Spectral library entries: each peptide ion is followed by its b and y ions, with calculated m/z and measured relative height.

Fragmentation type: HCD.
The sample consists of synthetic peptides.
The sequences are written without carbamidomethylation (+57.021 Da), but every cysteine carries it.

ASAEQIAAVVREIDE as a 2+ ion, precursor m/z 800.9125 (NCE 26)
148.060 | 4 "y1"; 159.076 | 5 "b2"; 230.114 | 4 "b3"; 263.087 | 29 "y2"
359.156 | 27 "b4"; 487.215 | 40 "b5"; 501.267 | 1 "y9^2"; 505.214 | 4 "y4"
548.809 | 7 "b11^2"; 557.809 | 1 "y10^2"; 600.299 | 46 "b6"; 613.330 | 44 "b12^2"
621.838 | 3 "y11^2"; 661.315 | 45 "y5"; 669.872 | 5 "b13^2"; 671.336 | 23 "b7"
686.359 | 2 "y12^2"; 721.878 | 1 "y13^2"; 727.386 | 9 "b14^2"; 742.373 | 18 "b8"
760.384 | 48 "y6"; 765.394 | 1 "y14^2"; 841.441 | 16 "b9"; 859.452 | 35 "y7"
930.489 | 52 "y8"; 940.510 | 7 "b10"; 1001.526 | 100 "y9"; 1096.611 | 7 "b11"
1114.610 | 34 "y10"; 1225.654 | 12 "b12"; 1242.669 | 14 "y11"; 1338.738 | 9 "b13"
1371.711 | 3 "y12"; 1442.749 | 1 "y13"

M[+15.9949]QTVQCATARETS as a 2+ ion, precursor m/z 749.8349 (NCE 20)
207.098 | 3 "y2"; 276.101 | 38 "b2"; 336.140 | 5 "y3"; 377.149 | 17 "b3"
476.217 | 17 "b4"; 492.241 | 17 "y4"; 563.278 | 13 "y5"; 582.268 | 7 "b10^2"
604.276 | 18 "b5"; 646.790 | 51 "b11^2"; 664.326 | 24 "y6"; 676.317 | 7 "y12^2"
697.314 | 100 "b12^2"; 735.363 | 20 "y7"; 764.307 | 7 "b6"; 835.344 | 8 "b7"
895.394 | 36 "y8"; 936.391 | 9 "b8"; 1007.428 | 9 "b9"; 1023.452 | 61 "y9"
1122.521 | 21 "y10"; 1163.530 | 5 "b10"; 1223.568 | 32 "y11"

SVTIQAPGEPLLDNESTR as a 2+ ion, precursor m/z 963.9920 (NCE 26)
175.119 | 1 "y1"; 187.108 | 3 "b2"; 276.167 | 1 "y2"; 288.155 | 14 "b3"
363.199 | 2 "y3"; 401.239 | 6 "b4"; 492.241 | 1 "y4"; 522.770 | 1 "y9^2"
529.298 | 5 "b5"; 600.335 | 16 "b6"; 606.284 | 6 "y5"; 664.328 | 15 "y12^2"
699.847 | 7 "y13^2"; 721.311 | 5 "y6"; 754.409 | 1 "b8"; 763.876 | 4 "y14^2"
820.418 | 2 "y15^2"; 834.395 | 3 "y7"; 870.942 | 1 "y16^2"; 883.452 | 4 "b9"
920.476 | 1 "y17^2"; 947.479 | 1 "y8"; 1044.532 | 29 "y9"; 1093.589 | 1 "b11"
1173.575 | 3 "y10"; 1206.673 | 1 "b12"; 1230.596 | 5 "y11"; 1327.649 | 100 "y12"
1398.686 | 26 "y13"; 1526.745 | 11 "y14"; 1639.829 | 1 "y15"; 1740.876 | 1 "y16"

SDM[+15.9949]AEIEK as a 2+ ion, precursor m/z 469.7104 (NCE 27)
147.113 | 68 "y1"; 203.066 | 48 "b2"; 276.155 | 31 "y2"; 350.102 | 26 "b3"
368.681 | 43 "y6^2"; 389.239 | 25 "y3"; 426.194 | 29 "y7^2"; 518.282 | 22 "y4"
550.181 | 12 "b5"; 589.319 | 91 "y5"; 736.355 | 100 "y6"; 851.382 | 11 "y7"

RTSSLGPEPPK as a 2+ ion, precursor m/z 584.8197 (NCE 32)
147.113 | 3 "y1"; 244.166 | 20 "y2"; 258.156 | 1 "b2"; 301.666 | 1 "b6^2"
341.218 | 91 "y3"; 345.188 | 1 "b3"; 350.193 | 4 "b7^2"; 414.714 | 5 "b8^2"
432.220 | 1 "b4"; 463.241 | 4 "b9^2"; 470.261 | 1 "y4"; 511.767 | 1 "b10^2"
545.304 | 6 "b5"; 567.314 | 2 "y5"; 602.326 | 15 "b6"; 624.335 | 3 "y6"
699.378 | 3 "b7"; 737.419 | 1 "y7"; 828.421 | 100 "b8"; 911.483 | 1 "y9"
925.474 | 6 "b9"; 1012.531 | 2 "y10"; 1022.527 | 1 "b10"

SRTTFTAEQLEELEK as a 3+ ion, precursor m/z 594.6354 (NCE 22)
147.113 | 18 "y1"; 244.140 | 1 "b2"; 276.155 | 13 "y2"; 297.156 | 1 "b5^2"
345.188 | 1 "b3"; 347.680 | 11 "b6^2"; 380.708 | 12 "y6^2"; 383.198 | 22 "b7^2"
389.239 | 11 "y3"; 444.737 | 21 "y7^2"; 446.236 | 6 "b4"; 447.719 | 51 "b8^2"
509.259 | 12 "y8^2"; 511.749 | 33 "b9^2"; 518.282 | 27 "y4"; 544.777 | 9 "y9^2"
568.291 | 25 "b10^2"; 593.304 | 34 "b5"; 595.301 | 95 "y10^2"; 632.812 | 6 "b11^2"
647.325 | 100 "y5"; 694.352 | 52 "b6"; 697.333 | 9 "b12^2"; 753.875 | 4 "b13^2"
760.409 | 98 "y6"; 765.389 | 84 "b7"; 818.397 | 6 "b14^2"; 888.467 | 62 "y7"
894.432 | 32 "b8"; 1017.510 | 27 "y8"; 1022.490 | 25 "b9"; 1088.547 | 11 "y9"
1135.574 | 2 "b10"; 1189.595 | 1 "y10"

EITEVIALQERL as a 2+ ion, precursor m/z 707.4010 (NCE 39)
132.102 | 1 "y1"; 243.134 | 32 "b2"; 288.203 | 23 "y2"; 344.182 | 13 "b3"
417.246 | 12 "y3"; 473.224 | 11 "b4"; 545.304 | 35 "y4"; 572.293 | 4 "b5"
658.388 | 34 "y5"; 729.425 | 100 "y6"; 842.509 | 86 "y7"; 941.578 | 36 "y8"
1070.620 | 17 "y9"; 1171.668 | 32 "y10"

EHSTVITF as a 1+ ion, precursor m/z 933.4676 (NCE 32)
267.109 | 100 "b2"; 354.141 | 54 "b3"; 455.188 | 43 "b4"; 554.257 | 91 "b5"
667.341 | 48 "b6"